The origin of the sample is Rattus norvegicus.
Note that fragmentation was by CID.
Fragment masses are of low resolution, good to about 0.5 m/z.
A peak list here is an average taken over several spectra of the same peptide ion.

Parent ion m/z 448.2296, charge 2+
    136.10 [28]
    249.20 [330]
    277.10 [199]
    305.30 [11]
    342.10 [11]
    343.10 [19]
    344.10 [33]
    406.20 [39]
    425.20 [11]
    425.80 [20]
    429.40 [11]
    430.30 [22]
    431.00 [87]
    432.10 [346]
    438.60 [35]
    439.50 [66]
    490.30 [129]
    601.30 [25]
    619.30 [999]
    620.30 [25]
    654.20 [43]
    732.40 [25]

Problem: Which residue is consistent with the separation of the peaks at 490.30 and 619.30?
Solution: Between the peaks lies a gap of 129.00, matching glutamate (E), for which the residue mass is 129.04.

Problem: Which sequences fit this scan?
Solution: YIEGQSAK, probability 0.98

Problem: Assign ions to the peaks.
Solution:
490.30	y5
619.30	y6 +E
277.10	b2 +YI
406.20	b3 +E
601.30	y6-H2O
249.20	a2
620.30	y6 isotope

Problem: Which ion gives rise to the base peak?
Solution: You are looking at y6 at m/z 619.30, which corresponds to the last 6 residues (EGQSAK), charge 1+.

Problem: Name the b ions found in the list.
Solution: b2 and b3.

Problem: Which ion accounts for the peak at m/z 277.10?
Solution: Ion: b2. m/z: 277.10. Corresponds to the first 2 residues (YI), charge 1+.

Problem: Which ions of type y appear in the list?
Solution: y5 and y6.